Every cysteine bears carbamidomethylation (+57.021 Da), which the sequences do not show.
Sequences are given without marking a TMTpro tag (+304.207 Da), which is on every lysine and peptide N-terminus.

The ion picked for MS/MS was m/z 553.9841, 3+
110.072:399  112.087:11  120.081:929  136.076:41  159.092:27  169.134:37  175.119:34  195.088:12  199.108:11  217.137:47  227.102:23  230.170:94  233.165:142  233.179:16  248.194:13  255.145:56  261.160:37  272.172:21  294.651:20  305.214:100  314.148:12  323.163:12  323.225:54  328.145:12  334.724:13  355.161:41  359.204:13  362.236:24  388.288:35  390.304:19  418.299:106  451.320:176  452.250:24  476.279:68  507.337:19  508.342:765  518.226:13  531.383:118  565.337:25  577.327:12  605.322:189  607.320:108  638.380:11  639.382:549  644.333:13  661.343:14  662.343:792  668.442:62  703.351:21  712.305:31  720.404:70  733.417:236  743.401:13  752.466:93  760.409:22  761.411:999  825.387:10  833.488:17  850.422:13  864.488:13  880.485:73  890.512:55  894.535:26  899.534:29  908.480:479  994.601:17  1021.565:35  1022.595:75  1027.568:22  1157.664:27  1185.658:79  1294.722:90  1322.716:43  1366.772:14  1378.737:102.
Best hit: GNEGVFIMGK
Estimated confidence: 0.99
Modified residues: only the fixed ones
Monoisotopic mass: 1658.9311 Da
Explained intensity: 71%
Cleavages seen: 9 of 9
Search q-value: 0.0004
Measured neutral mass: 1658.930 Da
Residues the ladder does not order: none
Assignments: 120.081 is F immonium; 233.165 is FI-CO internal; 261.160 is FI internal; 305.214 is cleaved tag; 362.236 is b_1; 451.320 is y_1; 476.279 is b_2; 508.342 is y_2; 577.327 is a_3; 605.322 is b_3; 639.382 is y_3; 644.333 is b_4-H2O; 662.343 is b_4; 733.417 is a_5; 743.401 is b_5-H2O; 752.466 is y_4; 761.411 is b_5; 880.485 is a_6; 899.534 is y_5; 908.480 is b_6; 1021.565 is b_7

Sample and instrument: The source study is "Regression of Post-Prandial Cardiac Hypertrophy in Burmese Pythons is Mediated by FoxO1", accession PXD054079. Organism of origin: Python bivittatus. The sample: material: heart ventricle tissue; mixed: pooled feeding timepoints (TMT multiplex). Proteolytic enzyme: trypsin. The measurements were made on Q Exactive HF-X. These are deconvoluted peaks, so an ion of higher charge, the precursor included, can appear at its 1+ m/z.